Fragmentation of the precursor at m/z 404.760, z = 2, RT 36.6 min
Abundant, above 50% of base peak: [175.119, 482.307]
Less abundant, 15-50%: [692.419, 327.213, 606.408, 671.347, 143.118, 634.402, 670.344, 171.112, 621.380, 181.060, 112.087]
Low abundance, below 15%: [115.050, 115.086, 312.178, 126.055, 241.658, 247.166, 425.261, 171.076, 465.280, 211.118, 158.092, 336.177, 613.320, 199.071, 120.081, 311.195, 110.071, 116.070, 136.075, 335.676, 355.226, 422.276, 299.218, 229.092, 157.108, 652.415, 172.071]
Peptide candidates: {"VARPPLR": "possible", "VARPPIR": "possible"}
These differ only by I and L, which have the same mass.
Measured neutral mass: 807.505 Da
Peaks accounted for for the leading candidate:
  112.09 immonium R-NH3
  143.12 a2
  157.11 y1-H2O
  158.09 y1-NH3
  171.11 b2
  175.12 y1
  241.66 y4^2
  299.22 a3
  311.20 y5-NH3^2
  327.21 b3
  355.23 y6^2
  465.28 y4-NH3
  482.31 y4
  606.41 a6
  621.38 y5-NH3
  634.40 b6
  692.42 y6-NH3

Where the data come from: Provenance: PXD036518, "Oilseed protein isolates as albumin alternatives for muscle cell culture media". Experimental condition: organism: Brassica napus; material: rapeseed protein isolate; extract: alkaline extraction, acid precipitation, soluble at pH 7.2, ultrafiltration 3 kDa. Protease for the digest: trypsin. Recorded with HCD fragmentation (instrument: Orbitrap Exploris 480).